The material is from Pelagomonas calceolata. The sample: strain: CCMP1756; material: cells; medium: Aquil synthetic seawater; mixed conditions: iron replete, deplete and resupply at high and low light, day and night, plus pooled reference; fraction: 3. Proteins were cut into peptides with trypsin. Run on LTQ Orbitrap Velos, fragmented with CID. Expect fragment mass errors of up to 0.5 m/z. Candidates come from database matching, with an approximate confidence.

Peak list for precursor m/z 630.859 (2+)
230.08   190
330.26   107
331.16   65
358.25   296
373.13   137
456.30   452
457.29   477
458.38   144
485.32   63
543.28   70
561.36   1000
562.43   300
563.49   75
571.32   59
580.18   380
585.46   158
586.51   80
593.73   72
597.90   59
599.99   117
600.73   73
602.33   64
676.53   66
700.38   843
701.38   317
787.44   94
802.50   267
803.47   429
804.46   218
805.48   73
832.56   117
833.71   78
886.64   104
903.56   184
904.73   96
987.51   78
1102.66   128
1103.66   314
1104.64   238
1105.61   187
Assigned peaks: y5 = 561.36; b4 = 700.38; b2 = 457.29; b4 iso1 = 701.38; y5 iso1 = 562.43; b1 = 358.25; y7 = 804.46; y8 = 903.56; b3 = 585.46; b2 iso1 = 458.38; a1 = 330.26; b6 = 886.64; y8 iso1 = 904.73; b5 = 787.44; b3 iso1 = 586.51; b7 = 987.51; y7 iso1 = 805.48; y5-H2O = 543.28; y6 = 676.53
Likeliest peptide: (+229.16)-QVQDSVTVR, secure
Mods: a TMT 6/10/11-plex tag on the N-terminus
Calculated mass: 1259.7037 Da
Matched intensity: 57%
Backbone bonds with an ion: 7 of 8
Observed mass: 1259.703 Da
Order taken from the database: V8-R9